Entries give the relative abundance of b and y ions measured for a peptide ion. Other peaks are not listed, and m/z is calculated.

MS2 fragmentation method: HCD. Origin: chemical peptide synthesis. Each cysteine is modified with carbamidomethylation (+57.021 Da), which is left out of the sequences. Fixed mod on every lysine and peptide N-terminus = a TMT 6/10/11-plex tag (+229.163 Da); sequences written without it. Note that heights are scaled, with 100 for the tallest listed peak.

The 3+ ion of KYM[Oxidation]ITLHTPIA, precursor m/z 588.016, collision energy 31
203.139 9 [y2+]
294.218 2 [b1++]
300.192 100 [y3+]
401.239 15 [y4+]
449.267 2 [b3++]
505.809 2 [b4++]
556.333 24 [b5++]
612.875 68 [b6++]
681.404 74 [b7++]
731.928 60 [b8++]
1111.659 2 [b5+]
1224.743 7 [b6+]

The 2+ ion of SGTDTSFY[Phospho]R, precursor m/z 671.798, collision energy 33
175.119 46 [y1+]
317.202 19 [b1+]
374.224 7 [b2+]
418.149 5 [y2+]
475.271 7 [b3+]
565.217 4 [y3+]
590.298 100 [b4+]
652.249 8 [y4+]
691.346 11 [b5+]
753.297 70 [y5+]
778.378 17 [b6+]
868.324 4 [y6+]
925.446 16 [b7+]
969.371 3 [y7+]
1026.393 7 [y8+]
1168.476 12 [b8+]

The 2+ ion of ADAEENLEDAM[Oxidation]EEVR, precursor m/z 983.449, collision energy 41
175.119 61 [y1+]
274.187 71 [y2+]
301.207 27 [b1+]
403.230 21 [y3+]
416.234 100 [b2+]
487.271 28 [b3+]
532.273 15 [y4+]
616.314 49 [b4+]
745.357 38 [b5+]
750.345 2 [y6+]
859.399 55 [b6+]
972.484 14 [b7+]
1101.526 8 [b8+]
1216.553 18 [b9+]
1287.590 6 [b10+]

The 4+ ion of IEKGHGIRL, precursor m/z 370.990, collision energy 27
288.203 4 [y2+]
298.187 14 [y5++]
326.698 2 [y6++]
337.220 4 [y7+++]
341.883 13 [b5+++]
343.254 5 [b1+]
360.890 3 [b6+++]
380.235 2 [y8+++]
401.287 10 [y3+]
415.281 14 [b3++]
443.792 100 [b4++]
458.309 63 [y4+]
472.297 4 [b2+]
505.327 2 [y7++]
512.321 2 [b5++]
540.832 1 [b6++]
569.848 3 [y8++]
595.367 3 [y5+]
652.389 2 [y6+]

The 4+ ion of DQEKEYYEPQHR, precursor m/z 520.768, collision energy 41
175.119 37 [y1+]
269.148 12 [y4++]
277.137 2 [y6+++]
312.178 13 [y2+]
345.197 11 [b1+]
440.236 13 [y3+]
473.256 20 [b2+]
480.282 45 [b4++]
537.289 66 [y4+]
544.803 100 [b5++]
602.298 8 [b3+]
626.335 41 [b6++]
666.332 7 [y5+]
707.866 8 [b7++]
772.388 4 [b8++]
829.395 7 [y6+]